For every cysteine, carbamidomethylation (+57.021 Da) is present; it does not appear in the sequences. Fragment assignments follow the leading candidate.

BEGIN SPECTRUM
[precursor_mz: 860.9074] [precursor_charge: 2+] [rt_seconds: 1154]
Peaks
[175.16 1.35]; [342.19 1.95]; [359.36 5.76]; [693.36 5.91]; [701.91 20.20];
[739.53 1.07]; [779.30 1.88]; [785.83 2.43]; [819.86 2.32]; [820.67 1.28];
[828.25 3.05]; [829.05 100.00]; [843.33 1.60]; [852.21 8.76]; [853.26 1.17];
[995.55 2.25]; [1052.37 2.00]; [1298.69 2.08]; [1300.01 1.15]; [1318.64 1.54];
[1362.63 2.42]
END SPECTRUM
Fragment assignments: y(1) +R = 175.16 | y(3) +PS = 359.36 | y(10) = 995.55 | y(14)^2+ = 701.91 | b(13) = 1362.63 | y(3)-NH3 = 342.19 | prec-H2O^2+ = 852.21
Match: [Acetyl]-M[Oxidation]EPPRGPPANGAEPSR (0.90)
Molecular formula: C71H113N23O25S | Precursor error: +0.2 ppm | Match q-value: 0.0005 | From protein: Serine/threonine-protein kinase A-Raf (ARAF, P10398) | Protein's organism: Homo sapiens | Precursor neutral mass: 1719.800 Da | Residues the ladder does not order: M1-E2, P3-G6, P7-E13, P14-S15

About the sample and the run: Species in the dataset: Homo sapiens and Human coronavirus OC43. Conditions of this sample: strain: HEK293; material: cells. The digesting enzyme was trypsin. Spectra were acquired by HCD fragmentation; the instrument was Orbitrap Fusion Lumos. Low-resolution MS/MS; allow 0.5 m/z on fragment masses.